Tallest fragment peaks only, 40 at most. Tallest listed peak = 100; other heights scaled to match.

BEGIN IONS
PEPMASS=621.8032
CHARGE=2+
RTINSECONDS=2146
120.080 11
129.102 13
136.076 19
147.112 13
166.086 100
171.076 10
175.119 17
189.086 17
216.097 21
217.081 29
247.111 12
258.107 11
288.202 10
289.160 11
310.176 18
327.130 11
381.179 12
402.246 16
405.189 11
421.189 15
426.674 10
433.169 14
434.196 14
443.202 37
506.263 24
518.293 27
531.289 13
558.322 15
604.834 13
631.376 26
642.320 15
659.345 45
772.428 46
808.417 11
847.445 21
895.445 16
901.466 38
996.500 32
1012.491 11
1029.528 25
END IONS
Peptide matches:
#1 VM(ox)TSLQQEYK (0.85)
#2 another sequence or form (0.15)
Elemental formula: C53H87N13O19S | Calculated mass: 1241.5962 Da | Share of listed intensity explained: 16% | Backbone bonds with an ion: 5 of 9 | From protein: Focal adhesion kinase 1 (PTK2, Q05397) | Protein positions: 1008-1017 | Organism: Homo sapiens | Precursor neutral mass: 1241.592 Da | Peptide ends: one end was not made by the enzyme
Peak identities: 996.500 y8+ | 136.076 Y immonium | 310.176 y2+ | 895.445 y7+ | 129.102 y1-H2O+ | 147.112 y1+ | 247.111 b2+ | 808.417 y6+

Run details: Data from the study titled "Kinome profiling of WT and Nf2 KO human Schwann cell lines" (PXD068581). Organism: Homo sapiens. Experimental condition: strain: hTERT ipn02.3 2lambda Schwann cell line; material: cultured Schwann cells; genotype: NF2 knockout; clone: NF2 knockout clone 3; medium: DMEM with 10% fetal bovine serum; extract: multiplexed kinase inhibitor bead (MIB) enrichment. Digestion enzyme: trypsin. Instrument and fragmentation method: Q Exactive HF, HCD.